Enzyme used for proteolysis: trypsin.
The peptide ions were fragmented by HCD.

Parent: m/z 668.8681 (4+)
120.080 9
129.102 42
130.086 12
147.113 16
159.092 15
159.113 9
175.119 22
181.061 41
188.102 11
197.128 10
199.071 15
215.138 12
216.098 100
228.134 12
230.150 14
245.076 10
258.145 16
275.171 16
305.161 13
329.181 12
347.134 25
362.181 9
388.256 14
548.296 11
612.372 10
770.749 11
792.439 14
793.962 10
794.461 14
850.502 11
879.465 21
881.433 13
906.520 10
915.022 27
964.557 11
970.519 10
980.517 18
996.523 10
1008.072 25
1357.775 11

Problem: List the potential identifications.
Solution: SQLNSQSVEITKLQTEKQELLQK
ID confidence: very high, 99%

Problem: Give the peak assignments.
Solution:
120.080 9 ?
129.102 42 y1-H2O
130.086 12 y1-NH3
147.113 16 y1
159.092 15 ?
159.113 9 ?
175.119 22 ?
181.061 41 ?
188.102 11 a2
197.128 10 internal IT-H2O
199.071 15 b2-NH3
215.138 12 internal IT
216.098 100 b2
228.134 12 internal LN
230.150 14 internal TK
245.076 10 ?
258.145 16 y2-NH3
275.171 16 y2
305.161 13 ?
329.181 12 b3
347.134 25 ?
362.181 9 ?
388.256 14 y3
548.296 11 ?
612.372 10 y5-H2O
770.749 11 ?
792.439 14 ?
793.962 10 y13++
794.461 14 y13++ isotope
850.502 11 y14++
879.465 21 ?
881.433 13 ?
906.520 10 ?
915.022 27 y15++
964.557 11 y16++
970.519 10 ?
980.517 18 ?
996.523 10 ?
1008.072 25 y17++
1357.775 11 y11

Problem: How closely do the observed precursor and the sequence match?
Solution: We calculate m/z 668.8671, so the error is +1.5 ppm.

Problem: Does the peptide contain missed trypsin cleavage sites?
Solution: n = 2; after K12 and K17.

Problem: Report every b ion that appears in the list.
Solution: b2 and b3.

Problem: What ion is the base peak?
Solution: m/z 216.098 is labelled b2, which refers to the first 2 residues (SQ), charge 1+.